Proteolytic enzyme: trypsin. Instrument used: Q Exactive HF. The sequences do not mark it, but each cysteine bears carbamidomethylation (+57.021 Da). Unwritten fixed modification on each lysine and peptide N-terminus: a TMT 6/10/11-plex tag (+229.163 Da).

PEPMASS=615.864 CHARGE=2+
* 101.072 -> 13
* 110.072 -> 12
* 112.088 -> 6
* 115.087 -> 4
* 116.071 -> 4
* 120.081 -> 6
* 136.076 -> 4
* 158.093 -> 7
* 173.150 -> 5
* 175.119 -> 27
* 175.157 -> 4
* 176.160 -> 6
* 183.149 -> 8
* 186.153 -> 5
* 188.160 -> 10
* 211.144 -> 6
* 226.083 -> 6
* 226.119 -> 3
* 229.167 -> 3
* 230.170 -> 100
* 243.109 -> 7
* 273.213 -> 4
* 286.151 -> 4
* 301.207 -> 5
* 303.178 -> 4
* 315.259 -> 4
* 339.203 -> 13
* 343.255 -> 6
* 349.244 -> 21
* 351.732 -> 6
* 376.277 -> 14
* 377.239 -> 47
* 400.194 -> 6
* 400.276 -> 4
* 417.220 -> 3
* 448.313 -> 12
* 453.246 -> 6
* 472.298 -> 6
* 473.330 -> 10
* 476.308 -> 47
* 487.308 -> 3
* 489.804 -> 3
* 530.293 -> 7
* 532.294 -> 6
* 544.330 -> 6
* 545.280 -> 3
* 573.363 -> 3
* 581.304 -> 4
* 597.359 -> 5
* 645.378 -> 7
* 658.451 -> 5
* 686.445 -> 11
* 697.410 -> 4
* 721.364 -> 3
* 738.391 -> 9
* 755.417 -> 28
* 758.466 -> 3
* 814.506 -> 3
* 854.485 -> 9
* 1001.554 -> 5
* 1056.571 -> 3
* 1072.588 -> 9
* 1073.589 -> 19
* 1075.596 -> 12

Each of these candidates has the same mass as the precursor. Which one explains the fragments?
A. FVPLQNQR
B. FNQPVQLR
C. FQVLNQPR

A, namely FVPLQNQR.

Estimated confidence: almost certain
Ion assignments:
101.072 → immonium Q
112.088 → immonium R-NH3
120.081 → immonium F
158.093 → y1-NH3
175.119 → y1
230.170 → intact tag
286.151 → y2-NH3
303.178 → y2
339.203 → PLQ internal
349.244 → a1
377.239 → b1
400.194 → y3-NH3
417.220 → y3
448.313 → a2
453.246 → PLQN internal
476.308 → b2
545.280 → y4
573.363 → b3
581.304 → PLQNQ internal
658.451 → a4
686.445 → b4
738.391 → y6-NH3
755.417 → y6
814.506 → b5
854.485 → y7